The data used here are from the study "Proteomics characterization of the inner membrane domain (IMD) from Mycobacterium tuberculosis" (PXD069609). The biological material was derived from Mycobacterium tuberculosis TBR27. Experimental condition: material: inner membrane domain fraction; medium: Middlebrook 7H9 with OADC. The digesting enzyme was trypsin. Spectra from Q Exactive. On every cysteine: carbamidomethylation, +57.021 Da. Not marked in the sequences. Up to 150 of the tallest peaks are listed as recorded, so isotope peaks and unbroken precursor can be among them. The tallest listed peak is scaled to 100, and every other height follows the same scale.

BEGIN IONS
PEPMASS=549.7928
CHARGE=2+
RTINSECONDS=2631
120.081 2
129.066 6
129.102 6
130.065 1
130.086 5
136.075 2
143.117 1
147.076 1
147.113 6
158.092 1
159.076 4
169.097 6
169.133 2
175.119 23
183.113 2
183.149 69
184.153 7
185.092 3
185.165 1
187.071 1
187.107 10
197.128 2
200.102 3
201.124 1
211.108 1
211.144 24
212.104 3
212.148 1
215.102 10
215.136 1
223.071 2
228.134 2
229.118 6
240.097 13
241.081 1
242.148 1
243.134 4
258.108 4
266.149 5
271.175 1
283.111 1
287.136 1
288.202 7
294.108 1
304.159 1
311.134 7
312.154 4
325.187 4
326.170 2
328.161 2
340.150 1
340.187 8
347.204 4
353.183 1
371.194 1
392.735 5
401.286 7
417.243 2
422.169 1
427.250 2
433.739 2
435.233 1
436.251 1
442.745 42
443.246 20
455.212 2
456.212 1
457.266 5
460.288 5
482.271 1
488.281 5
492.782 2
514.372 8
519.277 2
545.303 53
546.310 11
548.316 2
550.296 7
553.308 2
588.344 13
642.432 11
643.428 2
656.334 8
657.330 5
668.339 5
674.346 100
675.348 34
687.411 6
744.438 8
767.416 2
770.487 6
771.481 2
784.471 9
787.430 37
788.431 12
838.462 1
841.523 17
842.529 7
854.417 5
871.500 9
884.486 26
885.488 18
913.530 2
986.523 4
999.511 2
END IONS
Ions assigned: 175.119 is y(1) +R; 304.159 is y(2) +E; 417.243 is y(3) +I; 488.281 is y(4) +A; 545.303 is y(5) +G; 674.346 is y(6) +E; 787.430 is y(7) +I; 884.486 is y(8) +P; 442.745 is y(8)++; 999.511 is y(9) +D; 215.102 is b(2) +VD; 312.154 is b(3) +P; 158.092 is y(1)-NH3; 287.136 is y(2)-NH3; 656.334 is y(6)-H2O; 433.739 is y(8)-H2O++; 187.107 is a(2); 129.066 is internal-GA; 159.076 is internal-EG-CO; 183.149 is internal-PI-CO; 187.071 is internal-EG; 211.144 is internal-PI; 215.136 is internal-IE-CO; 240.097 is internal-EGA-H2O; 242.148 is internal-GAI; 243.134 is internal-IE; 258.108 is internal-EGA; 326.170 is internal-DPI; 340.187 is internal-PIE; 371.194 is internal-IEGA; 455.212 is internal-DPIE; 184.153 is internal-PI-CO isotope; 212.148 is internal-PI isotope; 443.246 is y(8)++ isotope; 456.212 is internal-DPIE isotope; 546.310 is y(5) isotope; 657.330 is y(6)-H2O isotope; 675.348 is y(6) isotope; 788.431 is y(7) isotope; 885.488 is y(8) isotope
Putative peptide: VDPIEGAIER
Conf.: firm, 99%
Also possible: none
Calculated monoisotopic mass: 1097.5717 Da
Cleavages seen: 9 of 9
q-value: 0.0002
Order not shown by the fragments: none
Probably mixed in: LDSPVQLTAR [z=2] - 229.118 is b(2); 347.204 is y(3); 460.288 is y(4); 588.344 is y(5); 687.411 is y(6); 784.471 is y(7); 871.500 is y(8); 986.523 is y(9)